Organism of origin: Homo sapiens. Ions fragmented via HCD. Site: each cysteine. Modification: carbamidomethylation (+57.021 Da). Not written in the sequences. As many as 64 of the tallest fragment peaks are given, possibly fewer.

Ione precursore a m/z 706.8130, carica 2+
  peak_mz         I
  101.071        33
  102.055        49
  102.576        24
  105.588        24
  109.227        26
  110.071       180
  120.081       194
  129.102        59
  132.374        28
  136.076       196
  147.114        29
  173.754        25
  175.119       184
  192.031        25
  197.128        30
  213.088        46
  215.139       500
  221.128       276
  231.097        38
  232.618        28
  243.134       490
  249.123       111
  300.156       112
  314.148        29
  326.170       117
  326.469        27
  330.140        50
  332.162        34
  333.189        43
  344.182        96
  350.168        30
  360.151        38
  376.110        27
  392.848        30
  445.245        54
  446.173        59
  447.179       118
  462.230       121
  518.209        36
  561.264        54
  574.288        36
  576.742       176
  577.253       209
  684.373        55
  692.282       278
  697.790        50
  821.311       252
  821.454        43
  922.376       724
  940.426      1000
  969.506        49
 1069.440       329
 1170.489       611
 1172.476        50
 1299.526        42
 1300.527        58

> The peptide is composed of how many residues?
12 residues long.

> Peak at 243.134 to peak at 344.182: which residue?
A gap of 101.048 fits threonine (T), residue mass 101.048.

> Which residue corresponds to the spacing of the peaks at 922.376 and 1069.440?
Spacing 147.064 -> phenylalanine (F), residue mass 147.068.

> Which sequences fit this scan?
IETFTEDDEASR, probability 99%

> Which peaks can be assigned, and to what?
y1 (175.119), y3 (333.189), y4 (462.230), y5 (577.253), y6 (692.282), y8 (922.376), y9 (1069.440), y10 (1170.489), y11 (1299.526), b2 (243.134), b3 (344.182), y10-H2O++ (576.742), b3-H2O (326.170), b5-H2O (574.288), a2 (215.139), internal ET-H2O (213.088), internal TF-CO (221.128), internal ET (231.097), internal TF (249.123), internal TFT-H2O (332.162), internal TFT (350.168), imm(E) (102.055), imm(F) (120.081), y11 M+1 (1300.527)